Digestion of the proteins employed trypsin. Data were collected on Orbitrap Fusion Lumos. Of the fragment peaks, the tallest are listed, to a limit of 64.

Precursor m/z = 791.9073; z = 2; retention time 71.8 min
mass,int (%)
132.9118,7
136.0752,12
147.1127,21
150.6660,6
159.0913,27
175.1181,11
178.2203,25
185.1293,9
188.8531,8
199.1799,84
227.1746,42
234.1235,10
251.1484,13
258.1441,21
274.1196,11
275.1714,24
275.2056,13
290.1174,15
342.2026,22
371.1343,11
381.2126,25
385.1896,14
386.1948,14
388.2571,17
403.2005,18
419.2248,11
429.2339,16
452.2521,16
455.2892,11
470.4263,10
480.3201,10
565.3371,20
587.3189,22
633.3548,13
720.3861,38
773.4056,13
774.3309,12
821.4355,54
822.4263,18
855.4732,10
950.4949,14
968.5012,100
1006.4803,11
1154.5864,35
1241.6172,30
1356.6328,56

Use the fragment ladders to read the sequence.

Taking the precursor at m/z 791.9073 with its charge of 2+, we get a neutral mass of 1581.800 Da.

Beginning at water plus a proton (19.018), read the y ions from the C-terminus:
y1 147.1127: +128.0949 = K
y2 275.2056: +128.0929 = K
y? 633.3548: +358.1492 = an unread stretch
y? 720.3861: +87.0313 = S
y? 821.4355: +101.0494 = T
y? 968.5012: +147.0657 = F
y? 1154.5864: +186.0852 = W
y? 1241.6172: +87.0308 = S
y? 1356.6328: +115.0156 = D
Spacing between the final y ion and MH+: 226.17 = possibly L/I + L/I

Reading from the N-terminal end, the b series starts at a proton (1.007):
b2 227.1746: +226.1673 = possibly L/I + L/I
b3 342.2026: +115.0280 = D
b4 429.2339: +87.0313 = S

That gives [226.1673 Da]DSWFTS[358.1492 Da]KK; these steps do not settle the rest.

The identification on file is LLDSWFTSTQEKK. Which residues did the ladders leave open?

226.1673: LL, 226.168 by calculation
358.1492: TQE, 358.149 by calculation
Its calculated mass is 1581.804 Da, and the precursor gives 1581.800.

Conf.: almost certain
Labelled peaks: [(147.1127, "y1"), (275.2056, "y2"), (633.3548, "y5"), (720.3861, "y6"), (821.4355, "y7"), (968.5012, "y8"), (1154.5864, "y9"), (1241.6172, "y10"), (1356.6328, "y11"), (227.1746, "b2"), (342.2026, "b3"), (429.2339, "b4"), (950.4949, "y8-H2O"), (199.1799, "a2"), (258.1441, "EK internal"), (274.1196, "SW internal"), (159.0913, "Imm-W")]